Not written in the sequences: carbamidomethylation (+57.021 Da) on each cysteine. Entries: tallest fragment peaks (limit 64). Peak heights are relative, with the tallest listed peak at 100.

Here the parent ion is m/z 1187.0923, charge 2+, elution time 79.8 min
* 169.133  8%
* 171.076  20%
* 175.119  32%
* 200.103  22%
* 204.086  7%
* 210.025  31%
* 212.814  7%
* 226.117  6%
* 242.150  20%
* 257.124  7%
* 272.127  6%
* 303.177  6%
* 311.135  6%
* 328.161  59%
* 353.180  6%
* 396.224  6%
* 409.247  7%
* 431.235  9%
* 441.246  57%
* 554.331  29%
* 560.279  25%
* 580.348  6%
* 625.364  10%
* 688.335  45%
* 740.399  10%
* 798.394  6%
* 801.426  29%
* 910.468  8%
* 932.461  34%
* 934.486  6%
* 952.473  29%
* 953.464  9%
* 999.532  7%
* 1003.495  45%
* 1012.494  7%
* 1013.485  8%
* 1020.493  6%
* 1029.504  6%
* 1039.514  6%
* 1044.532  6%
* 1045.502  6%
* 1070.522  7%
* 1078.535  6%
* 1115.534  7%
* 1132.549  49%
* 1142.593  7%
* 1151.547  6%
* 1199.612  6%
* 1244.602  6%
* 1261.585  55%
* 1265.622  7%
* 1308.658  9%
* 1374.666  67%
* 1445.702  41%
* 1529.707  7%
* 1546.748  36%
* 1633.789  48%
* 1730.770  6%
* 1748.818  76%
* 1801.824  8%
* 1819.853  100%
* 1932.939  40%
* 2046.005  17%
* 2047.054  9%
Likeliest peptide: AQQLLAN[Deamidated]STALEEAMLQEQQR
Posterior probability: 0.99
Mods: deamidation on N7
Molecular formula: C98H165N29O37S
Theoretical neutral mass: 2372.1642 Da
Backbone bonds with an ion: 19 of 20
Protein: Laminin subunit alpha-5 (LAMA5, O15230)
Residues whose order the peaks leave open: A1-Q2
Assigned peaks: y1 175.119, b2 200.103, int QL 242.150, int QQ 257.124, y2 303.177, b3-NH3 311.135, b3 328.161, y3 431.235, b4 441.246, b5 554.331, y4 560.279, b6 625.364, y5 688.335, b7 740.399, y6 801.426, b9-H2O 910.468, y7 932.461, y8 1003.495, y19-H2O^2 1078.535, y9 1132.549, y10 1261.585, y11 1374.666, y12 1445.702, y13-NH3 1529.707, y13 1546.748, y14 1633.789, y15 1748.818, y16-H2O 1801.824, y16 1819.853, y17 1932.939, y18 2046.005

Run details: Origin (species): Homo sapiens. Sample details: material: lung tissue; clinical group: adjacent non-malignant lung tissue; method: nanoLC-MS/MS, Q Exactive Plus, data-dependent, label-free. Protease: trypsin. Fragmentation by HCD.